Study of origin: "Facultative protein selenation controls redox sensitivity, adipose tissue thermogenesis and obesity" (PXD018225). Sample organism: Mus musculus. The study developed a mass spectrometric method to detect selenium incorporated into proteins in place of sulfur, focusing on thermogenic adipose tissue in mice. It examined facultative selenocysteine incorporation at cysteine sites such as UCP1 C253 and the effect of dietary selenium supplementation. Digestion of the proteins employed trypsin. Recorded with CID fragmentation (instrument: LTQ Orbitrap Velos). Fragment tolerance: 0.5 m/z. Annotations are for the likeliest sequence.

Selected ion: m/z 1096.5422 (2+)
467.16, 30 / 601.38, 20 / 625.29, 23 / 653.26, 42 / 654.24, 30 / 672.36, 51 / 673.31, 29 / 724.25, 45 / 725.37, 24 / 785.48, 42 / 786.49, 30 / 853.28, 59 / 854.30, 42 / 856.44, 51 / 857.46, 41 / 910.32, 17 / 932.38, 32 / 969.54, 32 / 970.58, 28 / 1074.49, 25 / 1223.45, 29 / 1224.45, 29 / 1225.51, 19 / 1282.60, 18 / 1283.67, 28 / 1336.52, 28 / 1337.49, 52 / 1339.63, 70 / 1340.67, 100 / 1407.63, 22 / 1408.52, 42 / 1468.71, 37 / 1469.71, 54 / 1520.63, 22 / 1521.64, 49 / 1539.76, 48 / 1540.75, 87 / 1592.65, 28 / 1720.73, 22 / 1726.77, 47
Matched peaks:
m/z 601.38: y5+
m/z 672.36: y6+ +A
m/z 785.48: y7+ +L
m/z 856.44: y8+ +A
m/z 969.54: y9+ +L
m/z 1282.60: y13+
m/z 1339.63: y14+ +G
m/z 1468.71: y15+ +E
m/z 1539.76: y16+ +A
m/z 932.38: y18++ +HW
m/z 467.16: b3+ +C[Nethylmaleimide]TH
m/z 653.26: b4+ +W
m/z 724.25: b5+ +A
m/z 853.28: b6+ +E
m/z 910.32: b7+ +G
m/z 1223.45: b11+
m/z 1336.52: b12+ +L
m/z 1407.63: b13+ +A
m/z 1520.63: b14+ +L
m/z 625.29: a4+
m/z 673.31: y6+ iso1
m/z 725.37: b5+ iso1
Proposed sequence: C[Nethylmaleimide]THWAEGGQGALALAQAVQR - confident, 99%
Modifications: N-ethylmaleimide on C1; Calculated monoisotopic mass: 2191.0593 Da; Intensity explained: 51%; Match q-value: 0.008; From protein: C-1-tetrahydrofolate synthase, cytoplasmic (Mthfd1, Q922D8); Protein positions: 785-804